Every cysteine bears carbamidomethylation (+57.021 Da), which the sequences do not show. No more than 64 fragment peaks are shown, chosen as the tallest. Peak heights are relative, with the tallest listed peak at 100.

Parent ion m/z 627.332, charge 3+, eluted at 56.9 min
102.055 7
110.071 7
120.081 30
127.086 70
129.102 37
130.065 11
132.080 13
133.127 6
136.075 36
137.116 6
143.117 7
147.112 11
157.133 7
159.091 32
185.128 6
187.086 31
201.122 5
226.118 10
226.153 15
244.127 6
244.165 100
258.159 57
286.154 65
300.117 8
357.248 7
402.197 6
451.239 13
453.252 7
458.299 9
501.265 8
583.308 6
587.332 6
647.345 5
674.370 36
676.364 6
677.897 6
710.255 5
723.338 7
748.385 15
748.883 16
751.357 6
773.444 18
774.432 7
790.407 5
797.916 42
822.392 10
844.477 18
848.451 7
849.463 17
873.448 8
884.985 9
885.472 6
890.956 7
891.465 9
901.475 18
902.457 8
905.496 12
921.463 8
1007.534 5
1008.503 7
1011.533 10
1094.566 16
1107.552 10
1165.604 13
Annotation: 102.055 = imm. E | 129.102 = y1-H2O | 136.075 = imm. Y | 147.112 = y1 | 159.091 = imm. W | 226.153 = y2-H2O | 244.127 = int DK | 244.165 = y2 | 258.159 = a2 | 286.154 = b2 | 357.248 = y3 | 402.197 = int SDKA | 458.299 = y4 | 583.308 = y11^2+ | 587.332 = y5 | 647.345 = y12^2+ | 674.370 = y6 | 748.385 = y14^2+ | 748.883 = y14^2+ isotope | 773.444 = y7 | 797.916 = y15^2+ | 844.477 = y8 | 873.448 = b8 | 890.956 = y16^2+ | 891.465 = y16^2+ isotope | 1007.534 = y9 | 1094.566 = y10 | 1107.552 = b10 | 1165.604 = y11
Top candidate: VWVSDKASYAVSETIPK 99%
PTMs: none; Elemental formula: C86H134N20O27; Theoretical neutral mass: 1878.9727 Da; Explained intensity: 61%; Cleavages seen: 15 of 16; From protein: Xaa-Pro aminopeptidase 1 (XPNPEP1, Q9NQW7); Residues: 288-304; Observed mass: 1878.974 Da; Stretches of unproven order: S4-D5

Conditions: Source organism: Homo sapiens. The sample: extract: whole proteome; method: triplex SILAC (light/medium/heavy), basic reversed-phase fractionation, Q Exactive; silac mix: light lenalidomide 1 uM, medium lenalidomide 10 uM, heavy DMSO; fraction: 10. Enzyme used for proteolysis: trypsin. The method of fragmentation was HCD.